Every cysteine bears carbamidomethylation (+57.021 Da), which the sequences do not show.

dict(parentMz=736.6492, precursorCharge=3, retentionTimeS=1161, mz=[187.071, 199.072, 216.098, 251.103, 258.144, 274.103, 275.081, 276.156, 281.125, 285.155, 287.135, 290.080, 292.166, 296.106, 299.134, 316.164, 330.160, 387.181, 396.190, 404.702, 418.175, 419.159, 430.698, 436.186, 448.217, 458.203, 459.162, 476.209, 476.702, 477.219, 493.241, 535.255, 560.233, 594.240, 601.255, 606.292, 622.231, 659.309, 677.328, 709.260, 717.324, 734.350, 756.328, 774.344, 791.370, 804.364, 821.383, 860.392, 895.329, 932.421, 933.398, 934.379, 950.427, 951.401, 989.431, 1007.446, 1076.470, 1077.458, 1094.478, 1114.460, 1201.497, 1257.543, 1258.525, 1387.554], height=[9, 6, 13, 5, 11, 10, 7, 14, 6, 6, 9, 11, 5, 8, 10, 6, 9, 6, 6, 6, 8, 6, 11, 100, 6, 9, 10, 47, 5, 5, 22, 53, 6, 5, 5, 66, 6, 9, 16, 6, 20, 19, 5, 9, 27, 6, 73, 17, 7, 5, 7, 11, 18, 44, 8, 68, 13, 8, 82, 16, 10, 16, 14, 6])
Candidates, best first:
1. KYSNPSNCYSGESQAVCEK, confident
Modifications: only the fixed ones; Precursor error: -0.1 ppm; Backbone bonds with an ion: 14 of 18; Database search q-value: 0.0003; Neutral mass: 2206.926 Da
Explained peaks:
187.071 internal GE
216.098 internal SQ
251.103 internal YS
258.144 y(2)-H2O
274.103 internal SGE
275.081 internal NC
276.156 y(2)
281.125 internal SNP-H2O
287.135 b(5)-NH3²⁺
290.080 internal CE
292.166 b(2)
299.134 internal SNP
330.160 b(6)-H2O²⁺
387.181 b(7)-H2O²⁺
396.190 b(7)²⁺
418.175 y(3)-H2O
419.159 y(3)-NH3
436.186 y(3)
493.241 b(4)
535.255 y(4)
601.255 b(10)²⁺
606.292 y(5)
622.231 internal PSNCY
659.309 b(6)-H2O
677.328 b(6)
709.260 internal PSNCYS
717.324 y(6)-NH3
734.350 y(6)
774.344 b(7)-NH3
791.370 b(7)
804.364 y(7)-NH3
821.383 y(7)
932.421 y(8)-H2O
933.398 b(8)-H2O
934.379 b(8)-NH3
950.427 y(8)
951.401 b(8)
989.431 y(9)-H2O
1007.446 y(9)
1076.470 y(10)-H2O
1077.458 y(10)-NH3
1094.478 y(10)
1114.460 b(9)
1201.497 b(10)
1257.543 y(11)
1258.525 b(11)
1387.554 b(12)

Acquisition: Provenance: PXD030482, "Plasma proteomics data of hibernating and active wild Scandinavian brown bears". Source species: Ursus arctos arctos. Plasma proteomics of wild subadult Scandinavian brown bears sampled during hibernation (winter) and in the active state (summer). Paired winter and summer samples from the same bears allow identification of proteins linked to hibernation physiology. Sample conditions: material: blood plasma (EDTA); extract: 50K MWCO filter permeate. Peptides were generated by digestion with trypsin. Fragment spectra were generated by HCD and measured on Q Exactive HF.